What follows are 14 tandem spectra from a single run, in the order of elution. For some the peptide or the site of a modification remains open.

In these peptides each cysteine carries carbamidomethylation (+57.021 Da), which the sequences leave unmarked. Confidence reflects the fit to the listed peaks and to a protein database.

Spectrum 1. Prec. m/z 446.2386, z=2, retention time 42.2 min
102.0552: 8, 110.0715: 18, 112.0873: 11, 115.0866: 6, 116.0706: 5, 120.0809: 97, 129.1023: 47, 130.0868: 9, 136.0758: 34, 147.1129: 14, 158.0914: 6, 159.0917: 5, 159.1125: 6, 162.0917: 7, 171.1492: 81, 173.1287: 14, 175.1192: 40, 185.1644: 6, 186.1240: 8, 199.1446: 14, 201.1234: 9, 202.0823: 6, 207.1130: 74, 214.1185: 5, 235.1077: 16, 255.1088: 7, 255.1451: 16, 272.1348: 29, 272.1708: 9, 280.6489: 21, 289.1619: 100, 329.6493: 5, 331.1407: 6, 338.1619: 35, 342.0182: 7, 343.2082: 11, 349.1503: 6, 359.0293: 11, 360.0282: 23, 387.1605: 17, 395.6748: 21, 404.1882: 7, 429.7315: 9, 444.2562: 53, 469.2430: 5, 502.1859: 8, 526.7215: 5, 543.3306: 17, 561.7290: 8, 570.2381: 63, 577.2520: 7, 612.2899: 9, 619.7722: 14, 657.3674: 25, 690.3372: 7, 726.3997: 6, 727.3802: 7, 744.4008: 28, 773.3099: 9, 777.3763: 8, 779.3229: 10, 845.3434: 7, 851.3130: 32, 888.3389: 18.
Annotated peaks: 175.1192 = y1; 272.1708 = y2; 343.2082 = y3; 444.2562 = y4; 657.3674 = y6; 744.4008 = y7; 235.1077 = b2; 349.1503 = b3; 158.0914 = y1-NH3; 255.1451 = y2-NH3; 214.1185 = y4-NH3²⁺; 331.1407 = b3-H2O; 207.1130 = a2; 112.0873 = R-NH3 immonium; 120.0809 = F immonium
Leading candidate: FSNVTAPR - confident, 99%
Precursor error: +1.8 ppm
Observed mass: 890.463 Da
Cleavage: one end was not made by the enzyme

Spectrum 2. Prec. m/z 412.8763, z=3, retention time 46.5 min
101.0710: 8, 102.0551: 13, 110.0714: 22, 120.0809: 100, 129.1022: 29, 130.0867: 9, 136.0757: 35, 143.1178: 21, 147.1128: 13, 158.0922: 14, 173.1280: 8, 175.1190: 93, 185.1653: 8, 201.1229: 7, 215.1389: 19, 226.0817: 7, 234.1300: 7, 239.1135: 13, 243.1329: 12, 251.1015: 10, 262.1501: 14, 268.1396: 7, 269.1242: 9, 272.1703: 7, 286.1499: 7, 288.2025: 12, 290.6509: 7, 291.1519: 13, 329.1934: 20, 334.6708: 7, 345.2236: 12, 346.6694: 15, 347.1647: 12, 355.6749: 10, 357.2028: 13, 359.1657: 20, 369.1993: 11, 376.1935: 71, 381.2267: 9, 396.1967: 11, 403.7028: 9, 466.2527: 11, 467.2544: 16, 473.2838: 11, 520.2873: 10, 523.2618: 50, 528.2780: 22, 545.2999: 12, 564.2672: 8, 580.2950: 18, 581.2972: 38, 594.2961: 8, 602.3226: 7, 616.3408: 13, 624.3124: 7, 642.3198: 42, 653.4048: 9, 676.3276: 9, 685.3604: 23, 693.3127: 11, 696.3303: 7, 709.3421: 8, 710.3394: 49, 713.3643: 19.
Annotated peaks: 175.1190 = y1; 262.1501 = y2; 376.1935 = y3; 523.2618 = y4; 594.2961 = y5; 286.1499 = b2; 528.2780 = b4; 642.3198 = b5; 713.3643 = b6; 158.0922 = y1-NH3; 359.1657 = y3-NH3; 268.1396 = b2-H2O; 269.1242 = b2-NH3; 381.2267 = b3-H2O; 624.3124 = b5-H2O; 696.3303 = b6-NH3; 102.0551 = a1; 685.3604 = a6; 215.1389 = LE-CO internal; 243.1329 = LE internal; 120.0809 = F immonium
Leading candidate: ERLENAFNSR via the M+1 peak - confident, 99%
Observed mass: 1235.607 Da (M+1 peak)

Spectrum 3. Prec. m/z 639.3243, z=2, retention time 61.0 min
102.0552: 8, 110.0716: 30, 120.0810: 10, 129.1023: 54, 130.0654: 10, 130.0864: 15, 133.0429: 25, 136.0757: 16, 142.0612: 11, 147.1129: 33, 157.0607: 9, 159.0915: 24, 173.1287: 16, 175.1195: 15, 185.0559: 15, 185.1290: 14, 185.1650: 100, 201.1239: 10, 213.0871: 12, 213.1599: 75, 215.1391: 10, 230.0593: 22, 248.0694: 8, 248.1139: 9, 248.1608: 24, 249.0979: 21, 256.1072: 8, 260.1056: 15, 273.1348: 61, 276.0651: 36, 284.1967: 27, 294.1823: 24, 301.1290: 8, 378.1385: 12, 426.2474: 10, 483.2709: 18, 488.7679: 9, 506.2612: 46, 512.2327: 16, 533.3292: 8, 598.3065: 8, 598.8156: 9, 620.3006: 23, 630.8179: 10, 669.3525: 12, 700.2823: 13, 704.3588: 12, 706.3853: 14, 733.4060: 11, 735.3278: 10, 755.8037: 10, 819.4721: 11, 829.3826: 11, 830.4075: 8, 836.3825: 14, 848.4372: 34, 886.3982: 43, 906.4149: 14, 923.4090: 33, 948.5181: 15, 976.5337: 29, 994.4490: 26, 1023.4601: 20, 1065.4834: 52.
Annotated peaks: 147.1129 = y1; 248.1608 = y2; 533.3292 = y5; 733.4060 = y7; 848.4372 = y8; 976.5337 = y9; 488.7679 = y9²⁺; 301.1290 = b2; 129.1023 = y1-H2O; 130.0864 = y1-NH3; 273.1348 = a2; 102.0552 = E immonium; 159.0915 = W immonium
Leading candidate: NWKDAEATLTK via the M+1 peak - likely, 65%; or N[+0.9840]WKDAEATLTK - unlikely, 25%
Deamidation and a 13C precursor both add about 1 Da.
Observed mass: 1276.634 Da (M+1 peak)

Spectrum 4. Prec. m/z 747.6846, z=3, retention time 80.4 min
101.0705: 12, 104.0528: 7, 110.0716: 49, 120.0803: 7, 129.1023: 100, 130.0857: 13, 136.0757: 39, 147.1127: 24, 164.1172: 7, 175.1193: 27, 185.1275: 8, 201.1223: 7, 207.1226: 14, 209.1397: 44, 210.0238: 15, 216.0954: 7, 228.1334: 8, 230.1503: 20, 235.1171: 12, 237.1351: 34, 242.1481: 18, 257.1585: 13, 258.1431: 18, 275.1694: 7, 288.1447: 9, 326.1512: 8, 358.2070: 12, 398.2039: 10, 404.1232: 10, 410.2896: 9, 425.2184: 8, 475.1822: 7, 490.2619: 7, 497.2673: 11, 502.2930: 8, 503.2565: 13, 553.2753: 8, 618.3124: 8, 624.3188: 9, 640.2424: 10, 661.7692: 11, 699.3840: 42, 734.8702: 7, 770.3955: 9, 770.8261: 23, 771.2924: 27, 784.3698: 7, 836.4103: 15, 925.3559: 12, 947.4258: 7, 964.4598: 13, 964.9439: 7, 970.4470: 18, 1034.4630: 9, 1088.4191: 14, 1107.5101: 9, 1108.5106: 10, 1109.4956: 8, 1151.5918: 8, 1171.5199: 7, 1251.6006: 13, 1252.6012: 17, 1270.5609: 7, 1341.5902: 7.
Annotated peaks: 175.1193 = y1; 784.3698 = y6; 947.4258 = y7; 1034.4630 = y8; 1171.5199 = y9; 230.1503 = b2; 358.2070 = b3; 503.2565 = b4-H2O; 288.1447 = b5-NH3²⁺; 101.0705 = Q immonium; 104.0528 = M immonium; 110.0716 = H immonium; 136.0757 = Y immonium
Leading candidate: TKQYAELAYHSYDAIYM[+15.9949]R via the M+2 peak - likely, 70%; or TKQ[+0.9840]YAELAYHSYDAIYM[+15.9949]R via the M+1 peak - unlikely, 5%
Deamidation and a 13C precursor both add about 1 Da.
Observed mass: 2240.032 Da (M+2 peak)

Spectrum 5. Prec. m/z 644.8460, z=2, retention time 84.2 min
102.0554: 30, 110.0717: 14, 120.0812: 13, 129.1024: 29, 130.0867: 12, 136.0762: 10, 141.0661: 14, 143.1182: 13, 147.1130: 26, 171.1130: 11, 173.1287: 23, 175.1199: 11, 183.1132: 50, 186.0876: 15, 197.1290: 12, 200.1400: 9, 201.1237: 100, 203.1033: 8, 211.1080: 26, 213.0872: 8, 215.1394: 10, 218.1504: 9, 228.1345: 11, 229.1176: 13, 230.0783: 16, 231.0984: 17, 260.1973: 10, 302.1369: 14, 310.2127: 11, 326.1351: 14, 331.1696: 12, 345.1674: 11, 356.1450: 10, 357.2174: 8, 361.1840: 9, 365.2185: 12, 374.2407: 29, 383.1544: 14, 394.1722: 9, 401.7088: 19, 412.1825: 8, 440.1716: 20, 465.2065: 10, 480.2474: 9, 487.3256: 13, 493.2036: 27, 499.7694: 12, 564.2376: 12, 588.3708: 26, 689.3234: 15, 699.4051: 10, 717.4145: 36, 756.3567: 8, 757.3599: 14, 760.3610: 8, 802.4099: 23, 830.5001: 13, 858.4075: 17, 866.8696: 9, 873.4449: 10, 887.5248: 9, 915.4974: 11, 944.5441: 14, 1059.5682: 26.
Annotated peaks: 147.1130 = y1; 260.1973 = y2; 374.2407 = y3; 487.3256 = y4; 588.3708 = y5; 717.4145 = y6; 830.5001 = y7; 887.5248 = y8; 944.5441 = y9; 1059.5682 = y10; 229.1176 = b2; 129.1024 = y1-H2O; 130.0867 = y1-NH3; 357.2174 = y3-NH3; 699.4051 = y6-H2O; 211.1080 = b2-H2O; 326.1351 = b3-H2O; 383.1544 = b4-H2O; 102.0554 = a1; 201.1237 = a2; 143.1182 = GL-CO internal; 171.1130 = GL internal; 197.1290 = TI-H2O internal; 200.1400 = IN-CO internal; 203.1033 = ET-CO internal; 213.0872 = ET-H2O internal; 215.1394 = TI internal; 228.1345 = IN internal; 230.0783 = DGG internal; 231.0984 = ET internal
Leading candidate: EVDGGLETINIK via the M+1 peak - confident, 99%
Observed mass: 1287.677 Da (M+1 peak)

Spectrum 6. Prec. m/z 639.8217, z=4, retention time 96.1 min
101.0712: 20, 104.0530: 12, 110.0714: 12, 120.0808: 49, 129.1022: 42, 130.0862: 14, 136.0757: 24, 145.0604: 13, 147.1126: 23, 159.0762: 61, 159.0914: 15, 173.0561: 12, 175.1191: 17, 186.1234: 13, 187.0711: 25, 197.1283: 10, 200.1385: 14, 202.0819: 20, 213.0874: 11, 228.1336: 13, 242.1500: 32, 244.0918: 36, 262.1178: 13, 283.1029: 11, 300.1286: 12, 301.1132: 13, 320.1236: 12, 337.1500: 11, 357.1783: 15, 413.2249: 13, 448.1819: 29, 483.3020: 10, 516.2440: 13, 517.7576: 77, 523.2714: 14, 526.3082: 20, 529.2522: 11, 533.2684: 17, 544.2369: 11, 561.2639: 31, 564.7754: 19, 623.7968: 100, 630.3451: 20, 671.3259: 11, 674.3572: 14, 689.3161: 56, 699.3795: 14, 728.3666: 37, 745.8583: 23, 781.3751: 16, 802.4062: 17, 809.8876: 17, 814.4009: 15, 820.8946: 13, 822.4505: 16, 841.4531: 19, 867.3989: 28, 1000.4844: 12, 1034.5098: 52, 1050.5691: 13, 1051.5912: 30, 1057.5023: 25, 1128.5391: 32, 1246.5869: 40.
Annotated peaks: 147.1126 = y1; 483.3020 = y4; 699.3795 = y6; 814.4009 = y7; 1000.4844 = y8; 1057.5023 = y9; 529.2522 = y9²⁺; 1128.5391 = y10; 564.7754 = y10²⁺; 671.3259 = y12²⁺; 820.8946 = y15²⁺; 320.1236 = b3; 448.1819 = b4; 561.2639 = b5; 674.3572 = b6; 802.4062 = b7; 129.1022 = y1-H2O; 130.0862 = y1-NH3; 544.2369 = b5-NH3; 533.2684 = a5; 228.1336 = VAG internal; 300.1286 = NGQ internal; 301.1132 = GDQ internal; 357.1783 = DQI internal; 101.0712 = Q immonium; 110.0714 = H immonium; 120.0808 = F immonium; 159.0914 = W immonium
Leading candidate: FGDQILQINGQNVAGWDTDKAHK via the M+1 peak - confident, 98%
Observed mass: 2555.258 Da (M+1 peak)

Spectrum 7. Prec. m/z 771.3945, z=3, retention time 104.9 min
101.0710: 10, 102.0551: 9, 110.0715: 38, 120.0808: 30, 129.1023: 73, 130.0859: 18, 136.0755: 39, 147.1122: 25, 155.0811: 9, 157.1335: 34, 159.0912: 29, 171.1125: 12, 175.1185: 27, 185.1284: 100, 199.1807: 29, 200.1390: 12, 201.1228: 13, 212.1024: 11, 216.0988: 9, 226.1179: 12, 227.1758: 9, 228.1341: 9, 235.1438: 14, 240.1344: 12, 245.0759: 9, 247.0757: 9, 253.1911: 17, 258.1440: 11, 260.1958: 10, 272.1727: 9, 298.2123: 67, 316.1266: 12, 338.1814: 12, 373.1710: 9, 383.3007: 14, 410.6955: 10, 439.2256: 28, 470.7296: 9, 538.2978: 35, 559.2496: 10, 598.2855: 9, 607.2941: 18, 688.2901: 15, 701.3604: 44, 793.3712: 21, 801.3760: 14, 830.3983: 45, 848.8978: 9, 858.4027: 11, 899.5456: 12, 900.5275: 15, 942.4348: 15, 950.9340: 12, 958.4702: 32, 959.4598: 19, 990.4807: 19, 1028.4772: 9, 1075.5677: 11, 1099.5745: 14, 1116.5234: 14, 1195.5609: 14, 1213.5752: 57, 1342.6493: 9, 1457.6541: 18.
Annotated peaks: 175.1185 = y1; 338.1814 = y2; 439.2256 = y3; 538.2978 = y4; 701.3604 = y5; 830.3983 = y6; 958.4702 = y7; 1116.5234 = y9; 1213.5752 = y10; 607.2941 = y10²⁺; 1457.6541 = y12; 793.3712 = y13²⁺; 950.9340 = y15²⁺; 185.1284 = b2; 298.2123 = b3; 470.7296 = y7-H2O²⁺; 1195.5609 = y10-H2O; 598.2855 = y10-H2O²⁺; 848.8978 = y14-H2O²⁺; 942.4348 = y15-NH3²⁺; 157.1335 = a2; 155.0811 = PG internal; 199.1807 = LI-CO internal; 201.1228 = VT internal; 227.1758 = LI internal; 240.1344 = EK-H2O internal; 245.0759 = DE internal; 258.1440 = EK internal; 316.1266 = WE internal; 373.1710 = EKD internal; 559.2496 = WEKD internal; 101.0710 = Q immonium; 102.0551 = E immonium; 136.0755 = Y immonium; 159.0912 = W immonium
Leading candidate: LALIWEKDEPGTQEYVTYR via the M+1 peak - confident, 99%
Observed mass: 2311.162 Da (M+1 peak)

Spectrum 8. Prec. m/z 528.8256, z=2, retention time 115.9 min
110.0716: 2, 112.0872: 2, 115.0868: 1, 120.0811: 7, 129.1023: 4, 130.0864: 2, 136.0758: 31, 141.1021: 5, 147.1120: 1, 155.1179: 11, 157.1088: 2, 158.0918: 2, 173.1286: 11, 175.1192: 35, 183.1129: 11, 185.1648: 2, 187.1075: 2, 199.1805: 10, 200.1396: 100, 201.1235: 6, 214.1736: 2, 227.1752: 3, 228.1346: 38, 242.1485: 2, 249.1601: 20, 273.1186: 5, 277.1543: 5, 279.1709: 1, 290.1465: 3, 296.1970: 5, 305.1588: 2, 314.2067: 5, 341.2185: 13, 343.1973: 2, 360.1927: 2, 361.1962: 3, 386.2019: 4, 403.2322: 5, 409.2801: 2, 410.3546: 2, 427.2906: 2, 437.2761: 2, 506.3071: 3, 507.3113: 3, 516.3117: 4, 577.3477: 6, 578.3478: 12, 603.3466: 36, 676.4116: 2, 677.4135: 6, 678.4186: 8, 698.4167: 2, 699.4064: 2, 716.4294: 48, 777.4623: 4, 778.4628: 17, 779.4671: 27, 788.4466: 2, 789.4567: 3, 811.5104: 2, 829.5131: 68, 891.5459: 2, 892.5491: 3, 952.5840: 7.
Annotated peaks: 175.1192 = y1; 290.1465 = y2; 403.2322 = y3; 516.3117 = y4; 603.3466 = y5; 716.4294 = y6; 829.5131 = y7; 228.1346 = b2; 341.2185 = b3; 157.1088 = y1-H2O; 158.0918 = y1-NH3; 273.1186 = y2-NH3; 386.2019 = y3-NH3; 698.4167 = y6-H2O; 699.4064 = y6-NH3; 811.5104 = y7-H2O; 437.2761 = b4-NH3; 200.1396 = a2; 173.1286 = IS-CO internal; 183.1129 = IS-H2O internal; 199.1805 = II-CO internal; 201.1235 = IS internal; 227.1752 = II internal; 296.1970 = IIS-H2O internal; 314.2067 = IIS internal; 427.2906 = IIIS internal; 112.0872 = R-NH3 immonium
Leading candidate: NIIISLIDR - confident, 99%
Precursor error: +2.6 ppm
Observed mass: 1055.637 Da

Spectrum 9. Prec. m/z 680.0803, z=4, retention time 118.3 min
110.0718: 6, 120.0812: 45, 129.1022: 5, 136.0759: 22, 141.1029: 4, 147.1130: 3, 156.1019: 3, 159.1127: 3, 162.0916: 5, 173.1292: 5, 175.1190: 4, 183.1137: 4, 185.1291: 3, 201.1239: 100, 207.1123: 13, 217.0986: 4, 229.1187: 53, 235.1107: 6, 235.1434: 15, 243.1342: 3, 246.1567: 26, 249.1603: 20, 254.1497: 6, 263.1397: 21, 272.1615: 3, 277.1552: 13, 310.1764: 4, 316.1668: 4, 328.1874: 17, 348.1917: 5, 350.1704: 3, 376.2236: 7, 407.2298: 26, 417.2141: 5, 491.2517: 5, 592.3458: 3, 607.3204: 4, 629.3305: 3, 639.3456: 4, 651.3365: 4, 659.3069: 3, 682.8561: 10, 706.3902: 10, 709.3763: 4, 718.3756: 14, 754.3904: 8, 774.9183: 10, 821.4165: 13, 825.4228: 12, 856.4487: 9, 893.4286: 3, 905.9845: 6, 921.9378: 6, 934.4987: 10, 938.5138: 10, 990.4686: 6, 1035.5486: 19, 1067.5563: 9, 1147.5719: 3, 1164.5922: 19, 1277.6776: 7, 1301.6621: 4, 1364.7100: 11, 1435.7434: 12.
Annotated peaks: 175.1190 = y1; 246.1567 = y2; 607.3204 = y5; 754.3904 = y6; 825.4228 = y7; 1067.5563 = y9; 1301.6621 = y11; 651.3365 = y11²⁺; 348.1917 = b3; 376.2236 = VYL internal; 110.0718 = H immonium; 120.0812 = F immonium; 136.0759 = Y immonium
Leading candidate: FTVYLQHGPEDEPHE[+14.0157]VAFVFDAR - unlikely, 30%
Observed mass: 2716.292 Da

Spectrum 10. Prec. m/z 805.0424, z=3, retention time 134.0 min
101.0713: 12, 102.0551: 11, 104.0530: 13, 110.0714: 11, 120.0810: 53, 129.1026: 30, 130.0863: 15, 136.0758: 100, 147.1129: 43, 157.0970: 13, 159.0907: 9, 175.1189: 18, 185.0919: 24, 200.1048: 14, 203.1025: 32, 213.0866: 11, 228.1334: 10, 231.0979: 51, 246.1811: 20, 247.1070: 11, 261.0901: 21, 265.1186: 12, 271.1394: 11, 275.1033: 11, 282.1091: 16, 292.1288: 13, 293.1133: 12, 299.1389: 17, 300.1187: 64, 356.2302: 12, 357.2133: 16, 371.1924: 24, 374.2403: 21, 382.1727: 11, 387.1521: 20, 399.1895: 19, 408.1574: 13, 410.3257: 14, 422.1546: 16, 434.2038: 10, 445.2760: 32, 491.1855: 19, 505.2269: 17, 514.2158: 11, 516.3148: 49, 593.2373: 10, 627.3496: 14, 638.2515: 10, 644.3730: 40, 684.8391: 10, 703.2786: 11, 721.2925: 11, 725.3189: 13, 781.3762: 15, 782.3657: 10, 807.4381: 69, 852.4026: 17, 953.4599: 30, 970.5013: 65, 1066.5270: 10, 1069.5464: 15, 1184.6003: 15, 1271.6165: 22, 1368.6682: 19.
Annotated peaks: 147.1129 = y1; 246.1811 = y2; 374.2403 = y3; 445.2760 = y4; 516.3148 = y5; 644.3730 = y6; 807.4381 = y7; 970.5013 = y8; 1184.6003 = y10; 1271.6165 = y11; 1368.6682 = y12; 684.8391 = y12²⁺; 231.0979 = b2; 491.1855 = b4; 638.2515 = b5; 129.1026 = y1-H2O; 130.0863 = y1-NH3; 356.2302 = y3-H2O; 357.2133 = y3-NH3; 627.3496 = y6-NH3; 953.4599 = y8-NH3; 213.0866 = b2-H2O; 721.2925 = b6-H2O; 203.1025 = a2; 157.0970 = SP-CO internal; 185.0919 = SP internal; 200.1048 = QA internal; 228.1334 = QV internal; 261.0901 = EM internal; 271.1394 = QAA internal; 282.1091 = PSD-H2O internal; 292.1288 = YQ internal; 300.1187 = PSD internal; 387.1521 = SPSD internal; 399.1895 = PSDV internal; 408.1574 = MEF internal; 434.2038 = YQAA internal; 725.3189 = PSDVYY internal; 101.0713 = Q immonium; 102.0551 = E immonium; 104.0530 = M immonium; 120.0810 = F immonium; 136.0758 = Y immonium
Leading candidate: TEMEFTFASPSDVYYQAAQVK via the M+1 peak - confident, 99%
Observed mass: 2412.105 Da (M+1 peak)

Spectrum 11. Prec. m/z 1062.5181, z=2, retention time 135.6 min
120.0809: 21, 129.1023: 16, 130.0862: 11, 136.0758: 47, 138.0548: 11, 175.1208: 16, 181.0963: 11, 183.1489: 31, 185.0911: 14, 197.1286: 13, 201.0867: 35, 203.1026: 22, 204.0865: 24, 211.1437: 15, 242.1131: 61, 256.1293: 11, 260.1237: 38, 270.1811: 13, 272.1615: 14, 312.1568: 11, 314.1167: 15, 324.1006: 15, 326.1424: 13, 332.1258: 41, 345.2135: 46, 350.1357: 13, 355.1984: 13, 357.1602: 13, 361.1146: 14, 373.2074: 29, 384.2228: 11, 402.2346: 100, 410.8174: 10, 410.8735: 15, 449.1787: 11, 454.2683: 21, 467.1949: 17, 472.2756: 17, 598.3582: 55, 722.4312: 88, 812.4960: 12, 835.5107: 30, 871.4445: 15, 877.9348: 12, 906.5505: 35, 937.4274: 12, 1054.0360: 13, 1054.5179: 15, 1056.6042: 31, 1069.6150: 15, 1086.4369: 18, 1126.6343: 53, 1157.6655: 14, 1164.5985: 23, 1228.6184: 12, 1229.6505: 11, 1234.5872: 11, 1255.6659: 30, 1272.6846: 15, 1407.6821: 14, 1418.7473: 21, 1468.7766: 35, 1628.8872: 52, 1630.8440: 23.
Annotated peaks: 402.2346 = y4; 598.3582 = y6; 812.4960 = y8; 1056.6042 = y10; 1157.6655 = y11; 1272.6846 = y12; 1468.7766 = y14; 201.0867 = b2; 332.1258 = b3; 129.1023 = y1-H2O; 130.0862 = y1-NH3; 384.2228 = y4-H2O; 1255.6659 = y12-NH3; 314.1167 = b3-H2O; 256.1293 = PGT internal; 312.1568 = PVD internal; 355.1984 = VPGT internal; 357.1602 = CPV internal; 120.0809 = F immonium; 136.0758 = Y immonium
Leading candidate: EAMYCPVDTPFTLPVPGTK via the M+1 peak - confident, 99%
Observed mass: 2123.022 Da (M+1 peak)

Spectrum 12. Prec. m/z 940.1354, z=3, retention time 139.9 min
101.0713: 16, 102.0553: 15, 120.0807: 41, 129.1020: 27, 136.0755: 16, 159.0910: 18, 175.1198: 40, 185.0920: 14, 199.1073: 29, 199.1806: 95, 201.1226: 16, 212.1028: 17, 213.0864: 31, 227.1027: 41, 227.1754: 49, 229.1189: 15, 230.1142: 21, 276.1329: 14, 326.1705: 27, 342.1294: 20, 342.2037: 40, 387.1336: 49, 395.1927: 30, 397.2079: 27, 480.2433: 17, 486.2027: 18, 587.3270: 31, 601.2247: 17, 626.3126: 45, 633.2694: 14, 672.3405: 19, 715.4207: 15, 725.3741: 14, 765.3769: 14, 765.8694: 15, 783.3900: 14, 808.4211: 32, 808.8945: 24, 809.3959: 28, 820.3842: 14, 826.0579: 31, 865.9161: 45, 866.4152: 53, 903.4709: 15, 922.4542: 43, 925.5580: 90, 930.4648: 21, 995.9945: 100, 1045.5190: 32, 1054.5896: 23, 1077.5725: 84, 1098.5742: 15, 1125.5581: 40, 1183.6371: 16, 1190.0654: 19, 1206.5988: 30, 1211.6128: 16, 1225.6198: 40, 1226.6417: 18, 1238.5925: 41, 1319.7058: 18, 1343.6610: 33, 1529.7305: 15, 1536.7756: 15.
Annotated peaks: 175.1198 = y1; 587.3270 = y5; 715.4207 = y6; 925.5580 = y8; 1054.5896 = y9; 1183.6371 = y10; 1343.6610 = y11; 672.3405 = y11²⁺; 1529.7305 = y12; 765.3769 = y12²⁺; 808.8945 = y13²⁺; 865.9161 = y14²⁺; 922.4542 = y15²⁺; 995.9945 = y16²⁺; 1045.5190 = y17²⁺; 1125.5581 = y18²⁺; 1190.0654 = y19²⁺; 1238.5925 = y20²⁺; 826.0579 = y20³⁺; 227.1754 = b2; 342.2037 = b3; 809.3959 = b7-H2O; 199.1806 = a2; 185.0920 = DP-CO internal; 199.1073 = PE-CO internal; 201.1226 = LD-CO internal; 213.0864 = DP internal; 227.1027 = PE internal; 229.1189 = LD internal; 326.1705 = LDP internal; 342.1294 = DPE internal; 387.1336 = PEC internal; 486.2027 = PECV internal; 633.2694 = PECVF internal; 101.0713 = Q immonium; 102.0553 = E immonium; 120.0807 = F immonium; 159.0910 = W immonium; 866.4152 = y14²⁺ 13C
Leading candidate: LLDPECVFLNSWCEEPLKNQAVR via the M+1 peak - probable, 90%
Observed mass: 2817.384 Da (M+1 peak)

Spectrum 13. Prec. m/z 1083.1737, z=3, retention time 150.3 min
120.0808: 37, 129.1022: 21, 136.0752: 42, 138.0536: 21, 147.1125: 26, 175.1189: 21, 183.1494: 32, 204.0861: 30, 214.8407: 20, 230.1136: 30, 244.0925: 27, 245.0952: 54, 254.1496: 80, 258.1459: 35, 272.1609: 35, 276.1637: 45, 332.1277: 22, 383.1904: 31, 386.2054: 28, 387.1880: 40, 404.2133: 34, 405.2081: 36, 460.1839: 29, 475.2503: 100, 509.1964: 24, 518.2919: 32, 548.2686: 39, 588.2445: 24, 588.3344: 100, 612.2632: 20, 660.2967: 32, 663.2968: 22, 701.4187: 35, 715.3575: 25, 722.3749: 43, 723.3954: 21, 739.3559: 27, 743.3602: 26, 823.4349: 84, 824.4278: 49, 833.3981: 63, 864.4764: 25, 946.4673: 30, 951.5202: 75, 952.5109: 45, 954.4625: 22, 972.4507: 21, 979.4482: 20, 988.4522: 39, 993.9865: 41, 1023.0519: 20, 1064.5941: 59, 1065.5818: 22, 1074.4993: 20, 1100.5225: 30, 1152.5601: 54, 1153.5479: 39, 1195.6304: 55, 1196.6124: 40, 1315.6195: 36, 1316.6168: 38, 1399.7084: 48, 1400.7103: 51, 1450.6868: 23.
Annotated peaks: 147.1125 = y1; 404.2133 = y3; 475.2503 = y4; 588.3344 = y5; 701.4187 = y6; 864.4764 = y7; 951.5202 = y8; 1064.5941 = y9; 1195.6304 = y10; 1399.7084 = y12; 993.9865 = y17²⁺; 272.1609 = b3; 743.3602 = b7; 972.4507 = b9; 1100.5225 = b11; 129.1022 = y1-H2O; 258.1459 = y2-H2O; 386.2054 = y3-H2O; 387.1880 = y3-NH3; 254.1496 = b3-H2O; 954.4625 = b9-H2O; 715.3575 = a7; 230.1136 = TQ internal; 244.0925 = NE internal; 245.0952 = PM[+15.9949] internal; 332.1277 = PM[+15.9949]S internal; 460.1839 = PM[+15.9949]SQ internal; 588.2445 = PM[+15.9949]SQQ internal; 120.0808 = F immonium; 136.0752 = Y immonium; 1400.7103 = y12 13C
Leading candidate: ASLIDNETQGACPM[+15.9949]SQQGFMLSYILAQEK via the M+1 peak - probable, 85%; or ASLIDNETQGACP[+15.9949]MSQQGFMLSYILAQEK via the M+1 peak - unlikely, 10%
The fragments leave the site open.
Observed mass: 3246.499 Da (M+1 peak)

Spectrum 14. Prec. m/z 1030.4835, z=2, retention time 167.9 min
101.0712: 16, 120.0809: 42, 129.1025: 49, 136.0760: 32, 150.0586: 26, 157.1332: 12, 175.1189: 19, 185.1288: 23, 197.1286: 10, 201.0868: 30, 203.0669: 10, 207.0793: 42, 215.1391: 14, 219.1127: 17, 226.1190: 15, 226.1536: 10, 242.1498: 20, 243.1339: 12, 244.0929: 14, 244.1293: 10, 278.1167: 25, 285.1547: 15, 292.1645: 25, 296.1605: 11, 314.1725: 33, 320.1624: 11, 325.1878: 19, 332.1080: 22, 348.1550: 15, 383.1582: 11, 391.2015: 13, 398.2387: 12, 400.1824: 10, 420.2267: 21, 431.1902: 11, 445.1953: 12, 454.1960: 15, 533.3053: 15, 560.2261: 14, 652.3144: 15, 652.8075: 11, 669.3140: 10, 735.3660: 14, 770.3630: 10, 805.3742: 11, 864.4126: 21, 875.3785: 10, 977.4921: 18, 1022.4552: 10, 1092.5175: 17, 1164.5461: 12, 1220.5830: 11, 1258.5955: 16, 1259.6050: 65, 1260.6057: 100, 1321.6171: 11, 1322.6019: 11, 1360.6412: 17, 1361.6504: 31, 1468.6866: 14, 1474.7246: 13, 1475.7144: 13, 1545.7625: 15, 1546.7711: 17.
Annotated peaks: 150.0586 = y1; 207.0793 = y2; 278.1167 = y3; 391.2015 = y4; 292.1645 = b2; 420.2267 = b3; 533.3053 = b4; 735.3660 = b6; 864.4126 = b7; 977.4921 = b8; 1092.5175 = b9; 1220.5830 = b10; 1321.6171 = b11; 1468.6866 = b12; 770.3630 = b13²⁺; 652.3144 = b11-H2O²⁺; 652.8075 = b11-NH3²⁺; 242.1498 = LAG internal; 296.1605 = AEL-H2O internal; 314.1725 = AEL internal; 320.1624 = TFA internal; 332.1080 = SDE internal; 348.1550 = FAE internal; 445.1953 = ISDE internal; 101.0712 = Q immonium; 120.0809 = F immonium; 136.0760 = Y immonium
Leading candidate: YKQISDELDQTFAELAGM via the M+1 peak - confident, 99%
Observed mass: 2058.952 Da (M+1 peak)

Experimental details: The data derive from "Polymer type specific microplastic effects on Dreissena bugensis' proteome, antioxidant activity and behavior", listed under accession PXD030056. Taxonomy: Dreissena rostriformis bugensis. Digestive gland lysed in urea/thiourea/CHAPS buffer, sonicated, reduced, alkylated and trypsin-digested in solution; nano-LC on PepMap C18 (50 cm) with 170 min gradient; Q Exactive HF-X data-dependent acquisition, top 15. Conditions of this sample: material: digestive gland. The proteins underwent trypsin digestion. Instrument of acquisition: Q Exactive HF-X.